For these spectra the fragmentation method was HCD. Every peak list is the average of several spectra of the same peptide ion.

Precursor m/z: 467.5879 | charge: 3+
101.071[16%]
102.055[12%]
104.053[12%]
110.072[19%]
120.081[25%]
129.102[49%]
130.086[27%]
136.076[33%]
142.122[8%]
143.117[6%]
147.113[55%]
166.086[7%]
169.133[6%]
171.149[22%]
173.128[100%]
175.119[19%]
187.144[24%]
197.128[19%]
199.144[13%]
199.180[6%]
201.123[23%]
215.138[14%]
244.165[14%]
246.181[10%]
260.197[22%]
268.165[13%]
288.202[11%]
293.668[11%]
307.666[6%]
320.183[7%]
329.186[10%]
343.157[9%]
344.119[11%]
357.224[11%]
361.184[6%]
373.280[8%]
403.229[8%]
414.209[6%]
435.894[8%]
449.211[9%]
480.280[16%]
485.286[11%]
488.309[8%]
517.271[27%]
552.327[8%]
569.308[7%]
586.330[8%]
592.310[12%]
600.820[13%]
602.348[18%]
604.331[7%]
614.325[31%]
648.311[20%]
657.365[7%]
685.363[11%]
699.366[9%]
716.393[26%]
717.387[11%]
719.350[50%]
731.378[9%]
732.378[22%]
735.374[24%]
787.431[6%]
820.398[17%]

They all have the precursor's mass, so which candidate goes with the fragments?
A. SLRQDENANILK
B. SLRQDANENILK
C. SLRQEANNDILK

C. Counting the matched b and y ions gives 10 for A, 10 for B and 16 for C.

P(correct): 0.99
Peak labels:
- 147.113: y1
- 260.197: y2
- 373.280: y3
- 187.144: y3++
- 488.309: y4
- 602.348: y5
- 716.393: y6
- 787.431: y7
- 600.820: y10++
- 657.365: y11++
- 201.123: b2
- 357.224: b3
- 485.286: b4
- 614.325: b5
- 307.666: b5++
- 685.363: b6
- 129.102: y1-H2O
- 130.086: y1-NH3
- 699.366: y6-NH3
- 592.310: y10-NH3++
- 173.128: a2
- 586.330: a5
- 343.157: int NDI
- 344.119: int NND
- 414.209: int RQE
- 101.071: immonium Q
- 102.055: immonium E
- 717.387: y6 isotope